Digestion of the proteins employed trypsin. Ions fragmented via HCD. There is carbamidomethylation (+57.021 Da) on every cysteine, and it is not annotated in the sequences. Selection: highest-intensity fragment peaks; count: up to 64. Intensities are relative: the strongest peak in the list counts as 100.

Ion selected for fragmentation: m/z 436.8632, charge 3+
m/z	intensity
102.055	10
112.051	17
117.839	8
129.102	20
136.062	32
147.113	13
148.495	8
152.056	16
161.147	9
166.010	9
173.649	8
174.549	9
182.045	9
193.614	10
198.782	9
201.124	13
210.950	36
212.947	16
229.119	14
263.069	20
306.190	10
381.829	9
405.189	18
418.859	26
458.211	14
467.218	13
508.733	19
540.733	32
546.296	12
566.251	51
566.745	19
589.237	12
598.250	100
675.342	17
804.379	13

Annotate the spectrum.
102.06 (E immonium) | 129.10 (y(1)-H2O) | 147.11 (y(1)) | 201.12 (a(2)) | 229.12 (b(2)) | 458.21 (y(7)-H2O 2+) | 467.22 (y(7) 2+) | 508.73 (y(8)-CH4SO 2+) | 540.73 (y(8) 2+) | 546.30 (y(4)) | 566.25 (y(9)-CH4SO 2+) | 589.24 (y(9)-H2O 2+) | 598.25 (y(9) 2+) | 675.34 (y(5)) | 804.38 (y(6))

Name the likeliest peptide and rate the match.
- LDM[Oxidation]EEEERNK: confident

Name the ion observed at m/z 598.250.
m/z 598.250: y(9) 2+, the last 9 residues (DMEEEERNK), charge 2+.